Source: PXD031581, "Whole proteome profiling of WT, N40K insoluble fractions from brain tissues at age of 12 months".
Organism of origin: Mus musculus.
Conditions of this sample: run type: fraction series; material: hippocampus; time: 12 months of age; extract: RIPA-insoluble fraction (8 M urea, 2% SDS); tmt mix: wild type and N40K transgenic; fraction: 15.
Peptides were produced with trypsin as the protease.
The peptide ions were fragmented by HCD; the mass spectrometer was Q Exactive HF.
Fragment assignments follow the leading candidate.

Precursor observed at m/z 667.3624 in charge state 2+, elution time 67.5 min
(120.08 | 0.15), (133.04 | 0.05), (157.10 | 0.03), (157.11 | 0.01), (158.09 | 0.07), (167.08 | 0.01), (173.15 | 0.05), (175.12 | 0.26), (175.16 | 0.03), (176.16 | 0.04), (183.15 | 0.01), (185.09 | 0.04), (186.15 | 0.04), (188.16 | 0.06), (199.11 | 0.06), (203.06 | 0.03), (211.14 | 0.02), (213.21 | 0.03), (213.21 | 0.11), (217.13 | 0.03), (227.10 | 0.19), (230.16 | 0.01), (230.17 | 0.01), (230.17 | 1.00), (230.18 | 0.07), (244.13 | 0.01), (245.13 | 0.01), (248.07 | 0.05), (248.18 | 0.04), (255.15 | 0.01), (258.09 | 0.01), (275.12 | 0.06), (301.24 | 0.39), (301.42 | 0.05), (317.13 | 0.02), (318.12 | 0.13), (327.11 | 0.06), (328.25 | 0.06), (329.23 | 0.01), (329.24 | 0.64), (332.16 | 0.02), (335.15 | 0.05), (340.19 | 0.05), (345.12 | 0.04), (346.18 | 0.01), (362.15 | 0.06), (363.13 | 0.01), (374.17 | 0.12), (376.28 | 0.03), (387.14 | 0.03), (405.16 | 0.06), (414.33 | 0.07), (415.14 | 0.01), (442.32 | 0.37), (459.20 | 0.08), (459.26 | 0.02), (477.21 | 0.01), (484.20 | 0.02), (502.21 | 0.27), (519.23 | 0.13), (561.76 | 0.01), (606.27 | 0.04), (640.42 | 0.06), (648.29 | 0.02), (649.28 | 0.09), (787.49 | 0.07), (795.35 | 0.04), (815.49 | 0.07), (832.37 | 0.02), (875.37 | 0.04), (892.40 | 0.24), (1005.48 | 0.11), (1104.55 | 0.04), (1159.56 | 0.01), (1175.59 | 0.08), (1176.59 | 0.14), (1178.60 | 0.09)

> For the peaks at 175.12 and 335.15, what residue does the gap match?
Taking the difference yields 160.03, in agreement with cysteine (C) with carbamidomethylation, residue mass 160.03.

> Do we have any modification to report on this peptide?
Yes, namely a TMT 6/10/11-plex tag on the N-terminus and carbamidomethylation on C8.

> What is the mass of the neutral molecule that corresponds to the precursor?
First m/z − 1.00728, then × 2: 1332.710 Da.

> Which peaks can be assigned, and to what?
175.12: y(1)+
335.15: y(2)+
519.23: y(4)+
795.35: y(6)+
892.40: y(7)+
1005.48: y(8)+
329.24: b(1)+
442.32: b(2)+
815.49: b(5)+
157.11: y(1)-H2O+
158.09: y(1)-NH3+
318.12: y(2)-NH3+
405.16: y(3)-NH3+
502.21: y(4)-NH3+
648.29: y(5)-H2O+
649.28: y(5)-NH3+
875.37: y(7)-NH3+
301.24: a(1)+
414.33: a(2)+
787.49: a(5)+
157.10: internal PS-CO
167.08: internal PS-H2O
183.15: internal LP-CO
185.09: internal PS
199.11: internal PE-CO
211.14: internal LP
217.13: internal FP-CO
227.10: internal PE
245.13: internal FP
248.07: internal SC(cam)
327.11: internal PSC(cam)-H2O
332.16: internal FPS
340.19: internal LPE
345.12: internal PSC(cam)
374.17: internal PEF
120.08: immonium F
133.04: immonium C(cam)
230.17: tag ion

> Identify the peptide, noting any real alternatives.
(tmt)-VLPEFPSC(cam)R (prob. 0.99)

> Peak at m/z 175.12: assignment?
For m/z 175.12, the assignment is y(1)+: the last residue (R), charge 1+.

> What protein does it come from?
Leucine-rich repeat-containing protein 40 (Lrrc40, Q9CRC8), residues 257 to 265.

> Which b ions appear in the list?
b1, b2 and b5.

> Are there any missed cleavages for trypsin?
None were missed.